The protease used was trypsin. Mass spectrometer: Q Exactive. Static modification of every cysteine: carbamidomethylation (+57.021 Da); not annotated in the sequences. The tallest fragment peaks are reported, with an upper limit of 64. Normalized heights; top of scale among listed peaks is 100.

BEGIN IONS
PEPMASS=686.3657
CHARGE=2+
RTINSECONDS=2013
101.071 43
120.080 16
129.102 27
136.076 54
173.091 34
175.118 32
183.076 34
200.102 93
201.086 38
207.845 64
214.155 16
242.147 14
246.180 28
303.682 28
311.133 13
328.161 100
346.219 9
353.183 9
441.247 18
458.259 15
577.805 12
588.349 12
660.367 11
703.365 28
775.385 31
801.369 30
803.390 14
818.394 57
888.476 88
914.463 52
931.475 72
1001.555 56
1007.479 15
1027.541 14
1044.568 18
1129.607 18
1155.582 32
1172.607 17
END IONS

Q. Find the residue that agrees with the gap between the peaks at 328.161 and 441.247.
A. Observed difference: 113.086. Matching residue: leucine or isoleucine (L/I). Residue mass: 113.084.

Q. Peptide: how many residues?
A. A total of 11 residues.

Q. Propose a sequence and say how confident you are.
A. AQQIIDDELK[Carbamyl]R
How sure: good, 90%

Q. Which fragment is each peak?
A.
b3: 328.16
b2: 200.10
y7: 931.48
y6: 818.39
y7-NH3: 914.46
imm. Q: 101.07
b2-NH3: 183.08
y1: 175.12
y9-NH3: 1155.58
y6-NH3: 801.37
y5: 703.37
b4: 441.25
y8: 1044.57
y9: 1172.61
int QI-CO: 214.16
y8-NH3: 1027.54
int QI: 242.15
b3-NH3: 311.13
y9-H2O 2+: 577.81
y4: 588.35
y2: 346.22

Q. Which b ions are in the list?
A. b2, b3 and b4.

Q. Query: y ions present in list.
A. y1, y2, y4, y5, y6, y7, y8 and y9.

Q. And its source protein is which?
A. DNA-directed RNA polymerase subunit beta (rpoB, A0A2S8I1E8, Burkholderia cepacia), residues 951 to 961 (not unique: other genes encoding it, 1).